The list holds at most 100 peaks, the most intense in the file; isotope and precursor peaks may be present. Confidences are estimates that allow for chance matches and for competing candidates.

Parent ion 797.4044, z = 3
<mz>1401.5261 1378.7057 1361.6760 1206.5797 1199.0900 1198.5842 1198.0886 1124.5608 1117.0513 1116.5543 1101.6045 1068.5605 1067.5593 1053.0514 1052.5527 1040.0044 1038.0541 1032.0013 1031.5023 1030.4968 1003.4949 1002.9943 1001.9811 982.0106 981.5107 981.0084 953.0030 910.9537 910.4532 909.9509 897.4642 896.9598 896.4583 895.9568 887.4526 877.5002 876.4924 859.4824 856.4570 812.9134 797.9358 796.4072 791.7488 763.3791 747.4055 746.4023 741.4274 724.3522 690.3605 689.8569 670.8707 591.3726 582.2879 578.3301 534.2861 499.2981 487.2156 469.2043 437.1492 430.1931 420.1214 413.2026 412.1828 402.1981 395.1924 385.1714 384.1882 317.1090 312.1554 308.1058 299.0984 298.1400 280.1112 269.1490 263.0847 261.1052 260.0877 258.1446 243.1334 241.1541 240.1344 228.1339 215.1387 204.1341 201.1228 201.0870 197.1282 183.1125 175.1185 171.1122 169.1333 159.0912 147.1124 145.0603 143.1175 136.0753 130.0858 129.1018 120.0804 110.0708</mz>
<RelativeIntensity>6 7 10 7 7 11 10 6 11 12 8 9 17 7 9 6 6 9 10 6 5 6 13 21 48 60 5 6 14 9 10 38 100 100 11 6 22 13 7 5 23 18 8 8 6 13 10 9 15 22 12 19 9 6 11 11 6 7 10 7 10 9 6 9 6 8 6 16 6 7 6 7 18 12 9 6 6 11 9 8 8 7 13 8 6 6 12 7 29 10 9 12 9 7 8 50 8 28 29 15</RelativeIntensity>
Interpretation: SGDGIGLPVSEPVDYTPDFLRR - secure, 99%
Modified residues: none | Calculated monoisotopic mass: 2389.1914 Da | Share of listed intensity explained: 55% | Backbone bonds with an ion: 10 of 21 | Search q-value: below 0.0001 | Residues whose order the peaks leave open: S1-G2, P8-E11, P12-D14, Y15-D18, F19-R21
Fragment ions:
y1 175.12
y4 591.37
y8 1067.56
y8(2+) 534.29
y11 1378.71
y11(2+) 689.86
y15(2+) 895.96
y17(2+) 981.01
b2 145.06
b3 260.09
b4 317.11
b5 430.19
b6 487.22
y11-NH3 1361.68
y15-NH3(2+) 887.45
b4-H2O 299.10
b5-H2O 412.18
b6-H2O 469.20
b7-H2O 582.29
a5 402.20
internal GI-CO 143.12
internal PV-CO 169.13
internal GI 171.11
internal PV 197.13
internal GIG 228.13
internal PVD 312.16
internal PVSE 413.20
imm F 120.08
imm Y 136.08
y11(2+) M+1 690.36
y15(2+) M+1 896.46
y15(2+) M+2 896.96
y15(2+) M+3 897.46
y17(2+) M+1 981.51
y17(2+) M+2 982.01
y8 M+1 1068.56

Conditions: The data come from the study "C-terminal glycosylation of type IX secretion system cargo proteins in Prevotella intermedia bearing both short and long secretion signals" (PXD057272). Organism of origin: Prevotella intermedia ATCC 25611 = DSM 20706. The protease used was trypsin. What were the spectra measured on? Orbitrap Fusion Lumos.